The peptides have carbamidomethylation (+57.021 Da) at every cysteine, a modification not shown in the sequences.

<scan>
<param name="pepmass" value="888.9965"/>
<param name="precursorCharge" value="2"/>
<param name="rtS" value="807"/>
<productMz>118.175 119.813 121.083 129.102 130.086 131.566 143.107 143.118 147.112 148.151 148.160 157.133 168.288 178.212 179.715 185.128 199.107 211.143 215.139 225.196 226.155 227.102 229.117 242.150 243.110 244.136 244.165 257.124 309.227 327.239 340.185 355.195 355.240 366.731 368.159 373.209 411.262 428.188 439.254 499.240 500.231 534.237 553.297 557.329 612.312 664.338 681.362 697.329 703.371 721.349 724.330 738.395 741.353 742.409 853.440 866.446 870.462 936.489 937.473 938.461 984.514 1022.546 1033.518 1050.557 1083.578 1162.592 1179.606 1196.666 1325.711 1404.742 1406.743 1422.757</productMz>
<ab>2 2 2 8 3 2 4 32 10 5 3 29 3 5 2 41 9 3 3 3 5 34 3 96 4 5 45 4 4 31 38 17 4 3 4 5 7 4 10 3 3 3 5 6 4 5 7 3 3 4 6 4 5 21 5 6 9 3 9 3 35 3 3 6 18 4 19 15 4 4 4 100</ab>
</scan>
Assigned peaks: 129.10 -> y(1)-H2O+ | 130.09 -> y(1)-NH3+ | 147.11 -> y(1)+ | 157.13 -> a(2)+ | 185.13 -> b(2)+ | 199.11 -> int PE-CO | 211.14 -> int IP | 226.16 -> y(2)-H2O+ | 227.10 -> int PE | 242.15 -> b(3)+ | 243.11 -> int NQ | 244.17 -> y(2)+ | 257.12 -> int GQA | 340.19 -> int IPE | 355.20 -> y(3)-H2O+ | 373.21 -> y(3)+ | 428.19 -> int NQGQ | 439.25 -> int PELV | 553.30 -> int PELVN | 557.33 -> y(5)+ | 703.37 -> y(13)-NH3++ | 742.41 -> y(7)+ | 853.44 -> y(8)-NH3+ | 870.46 -> y(8)+ | 984.51 -> y(9)+ | 1083.58 -> y(10)+ | 1196.67 -> y(11)+ | 1325.71 -> y(12)+ | 1404.74 -> y(13)-H2O+ | 1422.76 -> y(13)+
Sequence: ALGIPELVNQGQALEPK - very high
Mods: none | Elemental formula: C79H133N21O25 | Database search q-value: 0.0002 | Order not fixed by the main ion series: A1-L2, G11-Q12, A13-L14

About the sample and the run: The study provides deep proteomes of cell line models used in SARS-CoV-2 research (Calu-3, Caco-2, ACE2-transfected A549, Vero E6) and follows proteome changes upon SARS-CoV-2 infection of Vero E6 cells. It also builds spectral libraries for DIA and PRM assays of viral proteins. Sample details: material: cells. The proteins had been digested by trypsin. MS instrument: Orbitrap Fusion Lumos.